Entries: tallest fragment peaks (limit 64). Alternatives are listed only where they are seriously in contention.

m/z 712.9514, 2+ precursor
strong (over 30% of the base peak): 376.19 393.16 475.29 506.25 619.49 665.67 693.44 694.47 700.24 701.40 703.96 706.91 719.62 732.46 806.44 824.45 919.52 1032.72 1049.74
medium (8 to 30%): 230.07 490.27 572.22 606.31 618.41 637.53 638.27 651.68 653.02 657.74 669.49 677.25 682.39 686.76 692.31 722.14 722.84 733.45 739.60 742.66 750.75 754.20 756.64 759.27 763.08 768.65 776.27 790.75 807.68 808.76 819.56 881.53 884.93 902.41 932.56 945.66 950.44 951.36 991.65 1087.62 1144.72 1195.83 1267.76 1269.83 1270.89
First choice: [TMT6plex]-YLLLSMVK[TMT6plex] - very high
Mods: a TMT 6/10/11-plex tag on the N-terminus and a TMT 6/10/11-plex tag on K8 | Elemental formula: C62[13C]8H119N11[15N]2O15S | Monoisotopic mass: 1423.8878 Da | Precursor error: +0.3 ppm | Backbone bonds with an ion: 7 of 7 | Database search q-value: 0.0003 | From protein: Neurofibromin (NF1, P21359) | Protein positions: 491-498 | Protein's organism: Homo sapiens | Measured neutral mass: 1423.888 Da | Residues the ladder does not order: none
Interpreted peaks: b3+ 619.49 | y4+ 693.44 | y1+ 376.19 | y5+ 806.44 | b2+ 506.25 | prec-H2O++ 703.96 | b4+ 732.46 | y6+ 919.52 | y7+ 1032.72 | y2+ 475.29 | b1+ 393.16 | b7+ 1049.74 | b5+ 819.56 | y3+ 606.31 | b6-H2O+ 932.56 | b6+ 950.44 | b4+ isotope 733.45

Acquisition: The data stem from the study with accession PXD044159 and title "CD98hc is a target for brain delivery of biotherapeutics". Sampled organism(s): Homo sapiens. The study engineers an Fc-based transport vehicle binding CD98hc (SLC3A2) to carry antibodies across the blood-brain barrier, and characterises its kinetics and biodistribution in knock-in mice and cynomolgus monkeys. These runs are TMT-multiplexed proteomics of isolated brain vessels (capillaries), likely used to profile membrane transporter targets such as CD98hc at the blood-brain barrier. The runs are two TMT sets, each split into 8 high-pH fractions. The digesting enzyme was trypsin. Fragmentation: CID; instrument: Orbitrap Fusion. Fragments were measured at unit resolution, so match them within 0.5 m/z.